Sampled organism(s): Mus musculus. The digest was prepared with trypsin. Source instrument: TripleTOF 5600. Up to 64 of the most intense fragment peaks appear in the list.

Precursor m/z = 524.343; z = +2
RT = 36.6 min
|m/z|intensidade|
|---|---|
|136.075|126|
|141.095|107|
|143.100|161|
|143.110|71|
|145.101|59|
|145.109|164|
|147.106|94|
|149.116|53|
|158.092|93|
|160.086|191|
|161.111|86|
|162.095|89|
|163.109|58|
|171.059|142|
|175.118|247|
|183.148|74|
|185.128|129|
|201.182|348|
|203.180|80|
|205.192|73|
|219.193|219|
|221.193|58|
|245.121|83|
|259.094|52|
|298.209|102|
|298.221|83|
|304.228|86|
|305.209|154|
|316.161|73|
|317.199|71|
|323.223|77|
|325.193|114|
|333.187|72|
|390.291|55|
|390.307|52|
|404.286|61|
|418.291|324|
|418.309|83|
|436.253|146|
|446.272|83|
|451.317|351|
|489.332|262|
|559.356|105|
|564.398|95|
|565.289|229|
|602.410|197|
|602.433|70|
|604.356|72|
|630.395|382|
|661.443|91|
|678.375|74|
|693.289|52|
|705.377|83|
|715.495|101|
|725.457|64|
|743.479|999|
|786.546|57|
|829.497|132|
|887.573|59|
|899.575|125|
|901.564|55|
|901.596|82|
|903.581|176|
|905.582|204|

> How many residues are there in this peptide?
The peptide has 7 residues.

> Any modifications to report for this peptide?
Yes, it carries an iTRAQ 8-plex tag on the N-terminus.

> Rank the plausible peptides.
{"(+304.21)-LALLASR": "very high"}

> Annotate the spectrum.
158.09,y1-NH3
175.12,y1
245.12,y2-NH3
316.16,y3-NH3
333.19,y3
390.31,a1
418.29,b1
446.27,y4
489.33,b2
559.36,y5
602.41,b3
630.40,y6
715.50,b4
786.55,b5

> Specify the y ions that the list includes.
y1, y3, y4, y5 and y6.

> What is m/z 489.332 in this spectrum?
Peak m/z 489.332 -> b2: the first 2 residues (LA), charge 1+.